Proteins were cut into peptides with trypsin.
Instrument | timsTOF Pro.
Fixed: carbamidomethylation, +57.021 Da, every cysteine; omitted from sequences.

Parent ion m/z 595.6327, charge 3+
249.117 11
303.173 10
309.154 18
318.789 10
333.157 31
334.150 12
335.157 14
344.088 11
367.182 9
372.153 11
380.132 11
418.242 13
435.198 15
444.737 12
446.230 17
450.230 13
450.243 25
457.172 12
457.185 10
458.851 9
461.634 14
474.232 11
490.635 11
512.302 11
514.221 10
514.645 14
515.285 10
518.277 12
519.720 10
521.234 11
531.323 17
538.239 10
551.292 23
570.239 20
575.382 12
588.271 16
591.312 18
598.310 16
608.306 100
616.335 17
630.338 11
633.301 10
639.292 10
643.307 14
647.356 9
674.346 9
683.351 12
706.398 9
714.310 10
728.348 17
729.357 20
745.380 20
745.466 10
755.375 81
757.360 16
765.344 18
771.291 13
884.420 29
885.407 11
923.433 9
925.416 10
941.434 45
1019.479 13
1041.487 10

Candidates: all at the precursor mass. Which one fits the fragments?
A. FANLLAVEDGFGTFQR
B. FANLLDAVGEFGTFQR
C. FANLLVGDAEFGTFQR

Answer B: FANLLDAVGEFGTFQR.

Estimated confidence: very high
Assignments: y2+ 303.173, y3+ 450.243, y4+ 551.292, y5+ 608.306, y6+ 755.375, y7+ 884.420, y8+ 941.434, b3+ 333.157, b4+ 446.230, b6+ 674.346, b7+ 745.380, y8-H2O+ 923.433, b7-NH3+ 728.348, a4+ 418.242